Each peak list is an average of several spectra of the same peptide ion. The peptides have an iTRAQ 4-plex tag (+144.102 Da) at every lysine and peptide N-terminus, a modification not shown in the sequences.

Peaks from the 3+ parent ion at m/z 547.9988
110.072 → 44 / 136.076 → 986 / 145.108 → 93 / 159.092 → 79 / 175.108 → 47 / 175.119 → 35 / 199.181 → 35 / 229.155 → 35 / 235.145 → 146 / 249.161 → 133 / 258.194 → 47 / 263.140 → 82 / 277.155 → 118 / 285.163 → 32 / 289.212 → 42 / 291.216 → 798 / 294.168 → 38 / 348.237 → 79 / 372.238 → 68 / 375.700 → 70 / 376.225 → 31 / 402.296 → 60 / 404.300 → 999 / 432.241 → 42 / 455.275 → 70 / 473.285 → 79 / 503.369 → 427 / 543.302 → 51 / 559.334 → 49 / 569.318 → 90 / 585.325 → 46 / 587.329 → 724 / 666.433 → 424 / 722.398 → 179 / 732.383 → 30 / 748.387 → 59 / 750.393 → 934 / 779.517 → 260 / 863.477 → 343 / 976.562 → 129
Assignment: INTNYILYVLK - very strong
Formula: C73[13C]6H128N16[15N]2O19; Intensity explained: 90%; Order not fixed by the main ion series: none
Labelled peaks: imm(Y) 136.076; tag ion 145.108; internal-YV-CO 235.145; internal-YI-CO 249.161; b1 258.194; internal-YV 263.140; internal-YI 277.155; y1 291.216; b2 372.238; internal-LYV 376.225; y2 404.300; b3-H2O 455.275; b3 473.285; y3 503.369; a4 559.334; b4-H2O 569.318; b4 587.329; y4 666.433; a5 722.398; b5-H2O 732.383; b5 750.393; y5 779.517; b6 863.477; b7 976.562

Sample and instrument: Organism(s): Plasmodium falciparum. Fragmented by HCD.